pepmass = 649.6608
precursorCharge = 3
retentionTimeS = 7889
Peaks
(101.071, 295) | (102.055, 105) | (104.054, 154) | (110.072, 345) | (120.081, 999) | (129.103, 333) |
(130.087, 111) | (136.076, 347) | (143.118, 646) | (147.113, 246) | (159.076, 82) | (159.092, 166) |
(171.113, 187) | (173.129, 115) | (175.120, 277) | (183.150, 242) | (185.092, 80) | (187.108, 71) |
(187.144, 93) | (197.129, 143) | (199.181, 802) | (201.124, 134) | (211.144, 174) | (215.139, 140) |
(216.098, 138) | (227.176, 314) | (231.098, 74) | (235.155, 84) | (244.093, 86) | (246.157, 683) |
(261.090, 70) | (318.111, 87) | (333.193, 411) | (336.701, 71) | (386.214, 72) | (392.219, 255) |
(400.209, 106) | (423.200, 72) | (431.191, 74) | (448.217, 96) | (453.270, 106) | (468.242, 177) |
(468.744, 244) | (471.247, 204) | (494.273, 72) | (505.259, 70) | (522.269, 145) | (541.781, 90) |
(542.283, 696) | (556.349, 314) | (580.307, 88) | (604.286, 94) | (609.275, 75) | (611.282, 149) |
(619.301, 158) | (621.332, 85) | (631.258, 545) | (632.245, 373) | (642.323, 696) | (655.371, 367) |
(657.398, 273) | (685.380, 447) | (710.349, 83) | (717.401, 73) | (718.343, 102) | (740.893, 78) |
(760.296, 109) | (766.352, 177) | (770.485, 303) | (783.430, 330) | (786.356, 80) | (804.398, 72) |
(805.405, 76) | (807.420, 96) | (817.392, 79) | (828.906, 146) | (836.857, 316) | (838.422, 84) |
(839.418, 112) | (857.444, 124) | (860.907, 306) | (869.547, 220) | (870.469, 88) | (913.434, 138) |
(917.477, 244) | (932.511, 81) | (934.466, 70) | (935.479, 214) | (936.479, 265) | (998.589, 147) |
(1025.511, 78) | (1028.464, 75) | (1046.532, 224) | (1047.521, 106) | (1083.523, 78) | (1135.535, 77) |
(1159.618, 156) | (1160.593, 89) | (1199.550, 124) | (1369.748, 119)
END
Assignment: LLSPTHVVQM[Oxidation]DVYDWK [confident]
PTMs: oxidation on M10 | Calculated monoisotopic mass: 1945.9608 Da | Mass error: -0.1 ppm | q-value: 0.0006 | Protein match: Polynucleotide 5'-hydroxyl-kinase NOL9 (NOL9, A0A8V0Z2D6) | Residues: 376-391 | Taxon: Gallus gallus | Observed mass: 1945.961 Da | Residues the ladder does not order: P4-T5, H6-V7, V8-D11
Peak assignments: 101.071 imm. Q; 104.054 imm. M; 110.072 imm. H; 129.103 y1-H2O; 130.087 y1-NH3; 136.076 imm. Y; 147.113 y1; 159.092 imm. W; 199.181 a2; 216.098 y3-NH3^2; 227.176 b2; 333.193 y2; 423.200 internal SPTH; 431.191 y3-NH3; 448.217 y3; 611.282 y4; 710.349 y5; 718.343 y11^2; 817.392 y13^2; 828.906 y14-CH4SO^2; 860.907 y14^2; 1199.550 y9

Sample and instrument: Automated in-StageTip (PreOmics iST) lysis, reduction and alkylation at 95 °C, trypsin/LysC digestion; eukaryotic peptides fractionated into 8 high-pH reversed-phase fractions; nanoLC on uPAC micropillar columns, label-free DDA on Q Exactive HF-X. Conditions of this sample: organism: Gallus gallus; fraction: high-pH fraction 7. Protease for the digest: trypsin. Precursor fragmentation: HCD.